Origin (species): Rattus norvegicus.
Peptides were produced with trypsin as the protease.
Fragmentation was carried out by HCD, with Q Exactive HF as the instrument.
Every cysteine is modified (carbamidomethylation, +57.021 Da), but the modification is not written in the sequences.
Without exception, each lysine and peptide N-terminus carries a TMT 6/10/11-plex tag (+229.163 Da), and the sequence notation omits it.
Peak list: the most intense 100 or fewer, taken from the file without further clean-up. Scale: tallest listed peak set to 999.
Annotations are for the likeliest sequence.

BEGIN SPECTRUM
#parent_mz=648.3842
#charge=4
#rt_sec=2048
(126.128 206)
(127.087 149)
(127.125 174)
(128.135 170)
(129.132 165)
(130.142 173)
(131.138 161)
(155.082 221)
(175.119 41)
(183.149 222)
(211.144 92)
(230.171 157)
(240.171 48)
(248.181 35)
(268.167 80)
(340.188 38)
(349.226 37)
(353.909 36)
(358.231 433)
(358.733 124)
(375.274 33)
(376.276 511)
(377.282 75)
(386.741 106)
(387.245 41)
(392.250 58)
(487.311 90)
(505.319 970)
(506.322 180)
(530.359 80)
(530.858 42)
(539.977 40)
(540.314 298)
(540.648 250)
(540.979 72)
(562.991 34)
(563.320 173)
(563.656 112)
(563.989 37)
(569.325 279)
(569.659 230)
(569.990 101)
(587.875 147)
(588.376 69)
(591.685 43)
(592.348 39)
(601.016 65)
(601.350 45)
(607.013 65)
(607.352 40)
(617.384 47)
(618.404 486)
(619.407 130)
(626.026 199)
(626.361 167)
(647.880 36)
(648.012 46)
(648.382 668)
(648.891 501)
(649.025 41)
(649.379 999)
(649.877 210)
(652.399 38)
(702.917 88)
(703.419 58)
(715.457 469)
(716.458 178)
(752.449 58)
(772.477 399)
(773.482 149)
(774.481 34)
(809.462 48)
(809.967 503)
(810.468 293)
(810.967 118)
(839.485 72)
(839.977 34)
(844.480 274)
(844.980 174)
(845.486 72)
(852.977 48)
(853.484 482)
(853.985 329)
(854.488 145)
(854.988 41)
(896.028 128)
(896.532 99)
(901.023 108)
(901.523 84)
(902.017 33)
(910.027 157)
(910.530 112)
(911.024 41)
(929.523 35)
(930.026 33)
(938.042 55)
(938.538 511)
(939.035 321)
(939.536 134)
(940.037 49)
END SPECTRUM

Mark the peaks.
505.319	y(2)
648.382	precursor⁴⁺
376.276	y(1)
938.538	b(11)²⁺
809.967	b(8)²⁺
618.404	y(3)
853.484	b(9)²⁺
715.457	y(4)
358.231	y(4)²⁺
772.477	y(5)
853.985	b(9)²⁺ 13C
939.035	b(11)²⁺ 13C
540.314	b(8)³⁺
810.468	b(8)²⁺ 13C
569.325	b(9)³⁺
844.480	b(9)-H2O²⁺
540.648	b(8)³⁺ 13C
569.659	b(9)³⁺ 13C
183.149	int PL-CO
155.082	int GP
126.128	reporter ion
626.026	b(11)³⁺
506.322	y(2) 13C
716.458	y(4) 13C
127.125	reporter ion
844.980	b(9)-H2O²⁺ 13C
130.142	reporter ion
128.135	reporter ion
626.361	b(11)³⁺ 13C
129.132	reporter ion
131.138	reporter ion
230.171	tag ion
910.027	b(10)²⁺
773.482	y(5) 13C
127.087	int GP-CO
587.875	b(4)²⁺
854.488	b(9)²⁺ 13C2
939.536	b(11)²⁺ 13C2
619.407	y(3) 13C
358.733	y(4)²⁺ 13C
810.967	b(8)²⁺ 13C2
910.530	b(10)²⁺ 13C
901.023	b(10)-H2O²⁺
386.741	y(5)²⁺
569.990	b(9)³⁺ 13C2
211.144	int PL
487.311	y(2)-H2O
702.917	b(6)²⁺
901.523	b(10)-H2O²⁺ 13C
268.167	int LGP
530.359	b(3)²⁺
377.282	y(1) 13C
845.486	b(9)-H2O²⁺ 13C2
540.979	b(8)³⁺ 13C2
588.376	b(4)²⁺ 13C
607.013	b(10)³⁺
392.250	b(4)³⁺
703.419	b(6)²⁺ 13C
752.449	b(7)²⁺
940.037	b(11)²⁺ 13C3
530.858	b(3)²⁺ 13C
854.988	b(9)²⁺ 13C3
911.024	b(10)²⁺ 13C2
387.245	y(5)²⁺ 13C
607.352	b(10)³⁺ 13C
652.399	b(5)²⁺
340.188	int PLE
349.226	y(4)-H2O²⁺
353.909	b(3)³⁺
929.523	b(11)-H2O²⁺
774.481	y(5) 13C2
930.026	b(11)-H2O²⁺ 13C
902.017	b(10)-H2O²⁺ 13C2

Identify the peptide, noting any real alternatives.
- KKDDETVDSLGPLEK | 0.99

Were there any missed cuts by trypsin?
The missed-cleavage count is 2, with no cut after K1 and K2.